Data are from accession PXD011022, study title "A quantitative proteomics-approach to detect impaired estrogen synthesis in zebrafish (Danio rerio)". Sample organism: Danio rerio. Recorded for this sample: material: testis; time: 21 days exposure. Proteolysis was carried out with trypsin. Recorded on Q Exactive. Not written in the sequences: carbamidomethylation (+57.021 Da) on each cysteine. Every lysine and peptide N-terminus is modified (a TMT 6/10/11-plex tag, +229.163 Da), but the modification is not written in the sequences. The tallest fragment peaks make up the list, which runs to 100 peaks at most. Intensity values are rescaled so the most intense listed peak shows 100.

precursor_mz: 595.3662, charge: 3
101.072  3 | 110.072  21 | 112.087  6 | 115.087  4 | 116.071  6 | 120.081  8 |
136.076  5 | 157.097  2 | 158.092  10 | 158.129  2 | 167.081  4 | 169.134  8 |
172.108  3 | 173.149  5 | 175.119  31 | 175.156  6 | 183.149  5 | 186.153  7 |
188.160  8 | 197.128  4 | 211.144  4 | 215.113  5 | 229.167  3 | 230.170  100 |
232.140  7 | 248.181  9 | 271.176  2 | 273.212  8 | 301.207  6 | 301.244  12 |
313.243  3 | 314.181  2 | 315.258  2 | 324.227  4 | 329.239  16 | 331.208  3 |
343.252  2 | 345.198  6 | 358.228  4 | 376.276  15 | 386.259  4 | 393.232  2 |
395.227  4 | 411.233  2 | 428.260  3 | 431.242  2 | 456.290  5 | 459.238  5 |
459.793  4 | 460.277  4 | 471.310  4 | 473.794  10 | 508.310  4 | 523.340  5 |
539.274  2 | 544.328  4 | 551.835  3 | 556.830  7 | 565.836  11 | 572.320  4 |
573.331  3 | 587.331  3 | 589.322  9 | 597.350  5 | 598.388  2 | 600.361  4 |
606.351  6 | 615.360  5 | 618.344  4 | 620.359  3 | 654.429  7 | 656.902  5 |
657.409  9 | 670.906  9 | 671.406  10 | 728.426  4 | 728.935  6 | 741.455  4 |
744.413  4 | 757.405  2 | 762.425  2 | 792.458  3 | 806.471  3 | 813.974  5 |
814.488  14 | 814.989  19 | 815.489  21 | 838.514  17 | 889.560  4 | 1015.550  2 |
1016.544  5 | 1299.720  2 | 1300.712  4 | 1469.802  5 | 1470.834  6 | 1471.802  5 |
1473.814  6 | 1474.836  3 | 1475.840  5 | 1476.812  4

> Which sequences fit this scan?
{"VMEKPSPLLVGR": "99%"}

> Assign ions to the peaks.
immonium R-NH3 (112.087), y1-NH3 (158.092), y1 (175.119), y2-NH3 (215.113), cleaved tag (230.170), y2 (232.140), a1 (301.244), y3-NH3 (314.181), int. PLL (324.227), b1 (329.239), y3 (331.208), int. PSPL (395.227), b2 (460.277), b4^2+ (473.794), int. PSPLL (508.310), b6-H2O^2+ (556.830), b6^2+ (565.836), b3 (589.322), y9^2+ (598.388), int. MEK (618.344), y6 (654.429), b8^2+ (670.906), b8^2+ 13C (671.406), y11^2+ (728.426), y7 (741.455), y8 (838.514)

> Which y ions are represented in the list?
y1, y2, y3, y6, y7, y8, y9 and y11.

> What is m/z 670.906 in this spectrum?
That peak, m/z 670.906, is b8^2+: the first 8 residues (VMEKPSPL), charge 2+.